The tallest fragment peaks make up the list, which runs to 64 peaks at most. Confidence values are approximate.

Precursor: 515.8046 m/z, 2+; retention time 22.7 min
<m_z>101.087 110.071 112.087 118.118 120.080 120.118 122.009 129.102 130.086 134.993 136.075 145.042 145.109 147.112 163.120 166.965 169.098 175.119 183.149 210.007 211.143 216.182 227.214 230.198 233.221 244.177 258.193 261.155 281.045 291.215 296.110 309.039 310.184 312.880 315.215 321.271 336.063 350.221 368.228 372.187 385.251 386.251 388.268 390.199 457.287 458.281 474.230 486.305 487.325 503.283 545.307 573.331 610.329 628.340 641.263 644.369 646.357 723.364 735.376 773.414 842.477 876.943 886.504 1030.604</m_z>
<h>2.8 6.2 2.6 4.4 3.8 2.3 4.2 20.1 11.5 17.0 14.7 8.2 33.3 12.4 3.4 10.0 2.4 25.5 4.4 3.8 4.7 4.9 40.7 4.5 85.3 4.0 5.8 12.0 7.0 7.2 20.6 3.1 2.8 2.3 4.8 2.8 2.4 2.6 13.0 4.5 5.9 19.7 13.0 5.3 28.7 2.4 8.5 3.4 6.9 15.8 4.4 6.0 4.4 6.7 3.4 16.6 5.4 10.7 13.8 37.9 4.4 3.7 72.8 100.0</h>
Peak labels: 175.12 [y1 +R]; 385.25 [y3 +PL]; 486.31 [y4 +T]; 573.33 [y5 +S]; 644.37 [y6 +A]; 773.41 [y7 +Q(deam)]; 258.19 [b1 +(itraq4)-L]; 458.28 [b3 +Q(deam)A]; 545.31 [b4 +S]; 646.36 [b5 +T]; 368.23 [y3-17]; 628.34 [b5-18]; 230.20 [a1]; 1030.60 [p]; 112.09 [imm R-17]; 145.11 [intact tag]
Potential peptides:
1. (itraq4)-LQ(deam)ASTPLR - fairly high, 95%
PTMs: an iTRAQ 4-plex tag on the N-terminus and deamidation on Q2
Calculated mass: 1029.5940 Da
Measured neutral mass: 1029.595 Da
Order not fixed by the main ion series: P6-L7

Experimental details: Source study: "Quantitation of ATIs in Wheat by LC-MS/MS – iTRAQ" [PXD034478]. The study's record names Triticum aestivum and Triticum turgidum subsp. durum. The sample: material: wholemeal flour (grain); extract: total extractable protein (50% 1-propanol, Tris-HCl, DTT), tryptic peptides; itraq mix: control cultivar (114, 116) and ATI-silenced line (115, 117). Enzyme used for proteolysis: trypsin. The spectra were recorded on Q Exactive HF.